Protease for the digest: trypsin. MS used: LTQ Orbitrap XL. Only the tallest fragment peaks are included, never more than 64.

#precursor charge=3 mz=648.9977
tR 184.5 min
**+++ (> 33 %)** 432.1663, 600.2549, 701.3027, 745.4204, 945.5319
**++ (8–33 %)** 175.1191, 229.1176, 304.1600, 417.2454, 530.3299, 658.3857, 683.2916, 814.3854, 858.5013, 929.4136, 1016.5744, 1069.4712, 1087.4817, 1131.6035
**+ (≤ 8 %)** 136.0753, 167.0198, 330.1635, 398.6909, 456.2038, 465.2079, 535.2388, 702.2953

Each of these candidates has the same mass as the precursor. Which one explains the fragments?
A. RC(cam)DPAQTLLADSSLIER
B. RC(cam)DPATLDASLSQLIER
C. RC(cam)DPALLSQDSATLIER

B (RC(cam)DPATLDASLSQLIER).

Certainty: very strong, 99%
Fragment annotation:
745.4204  y6
701.3027  b6
600.2549  b5
432.1663  b3
945.5319  y8
683.2916  b6-H2O
858.5013  y7
1069.4712  b10-H2O
929.4136  b8
175.1191  y1
417.2454  y3
658.3857  y5
1131.6035  y10
530.3299  y4
304.1600  y2
229.1176  LD internal
1016.5744  y9
814.3854  b7
1087.4817  b10
330.1635  TLD internal
398.6909  b7-H2O++
465.2079  b8++
456.2038  b8-H2O++
535.2388  b10-H2O++